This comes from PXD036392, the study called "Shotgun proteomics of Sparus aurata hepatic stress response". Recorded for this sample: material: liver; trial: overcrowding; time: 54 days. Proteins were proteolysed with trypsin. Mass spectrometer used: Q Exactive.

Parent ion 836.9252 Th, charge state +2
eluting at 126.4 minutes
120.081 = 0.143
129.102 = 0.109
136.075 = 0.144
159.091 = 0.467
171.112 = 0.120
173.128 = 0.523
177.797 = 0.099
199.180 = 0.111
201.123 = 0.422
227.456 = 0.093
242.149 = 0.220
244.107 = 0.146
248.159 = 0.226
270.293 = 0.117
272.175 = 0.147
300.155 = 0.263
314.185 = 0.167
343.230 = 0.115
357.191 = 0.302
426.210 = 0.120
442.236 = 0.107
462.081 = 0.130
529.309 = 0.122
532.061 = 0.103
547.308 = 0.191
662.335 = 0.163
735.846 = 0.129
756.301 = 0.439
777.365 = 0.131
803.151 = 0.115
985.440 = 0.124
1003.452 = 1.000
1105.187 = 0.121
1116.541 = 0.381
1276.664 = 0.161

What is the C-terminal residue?
K, lysine.

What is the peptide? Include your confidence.
SIIGWLPEN[Deamidated]DAIDTK (99%)

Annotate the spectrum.
248.159 -> y2 +TK; 547.308 -> y5 +AID; 662.335 -> y6 +D; 777.365 -> y7 +N[Deamidated]; 1003.452 -> y9 +PE; 1116.541 -> y10 +L; 201.123 -> b2 +SI; 129.102 -> y1-H2O; 985.440 -> y9-H2O; 173.128 -> a2; 171.112 -> internal-IG; 244.107 -> internal-GW; 300.155 -> internal-DAI; 357.191 -> internal-IGW; 159.091 -> imm W

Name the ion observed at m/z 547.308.
m/z 547.308, ion y5, the last 5 residues (AIDTK), charge 1+.